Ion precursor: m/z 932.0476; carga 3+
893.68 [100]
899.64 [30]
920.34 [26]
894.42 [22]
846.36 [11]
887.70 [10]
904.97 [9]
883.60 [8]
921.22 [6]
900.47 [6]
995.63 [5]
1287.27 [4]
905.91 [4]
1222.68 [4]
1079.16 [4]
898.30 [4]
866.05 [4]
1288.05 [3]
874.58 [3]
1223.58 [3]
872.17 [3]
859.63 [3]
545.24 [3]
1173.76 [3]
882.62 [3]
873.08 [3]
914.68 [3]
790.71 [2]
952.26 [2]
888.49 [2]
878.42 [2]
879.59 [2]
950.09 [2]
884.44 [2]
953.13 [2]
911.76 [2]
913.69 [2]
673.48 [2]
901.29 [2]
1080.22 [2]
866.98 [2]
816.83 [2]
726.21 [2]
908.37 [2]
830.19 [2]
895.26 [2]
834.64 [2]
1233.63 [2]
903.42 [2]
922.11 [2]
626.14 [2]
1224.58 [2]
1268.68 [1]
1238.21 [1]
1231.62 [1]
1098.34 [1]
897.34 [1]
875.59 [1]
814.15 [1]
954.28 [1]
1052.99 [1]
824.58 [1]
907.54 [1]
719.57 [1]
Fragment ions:
y(5): 545.24
y(18)++: 995.63
y(19)++ +S(+79.97): 1079.16
y(22)+++ +SYE: 846.36
b(15)-H2O++: 887.70
precursor-H3PO4+++: 899.64
Top hit: EESYES(+79.97)SGEHESLTM(+15.99)ESLKPDEGK
Confidence: 35%
Close rivals: EESY(+79.97)ESSGEHESLTM(+15.99)ESLKPDEGK 25%; EES(+79.97)YESSGEHESLTM(+15.99)ESLKPDEGK 20%; EESYESS(+79.97)GEHESLTM(+15.99)ESLKPDEGK 5%
Localization is not certain.

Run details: Sample organism: Mus musculus. Recorded for this sample: material: hippocampus; time: 9 months of age; extract: TiO2-enriched phosphopeptides. Peptides were produced with trypsin as the protease. Spectra were recorded on LTQ Orbitrap Elite using CID fragmentation. Fragment m/z values are accurate only to about 0.5.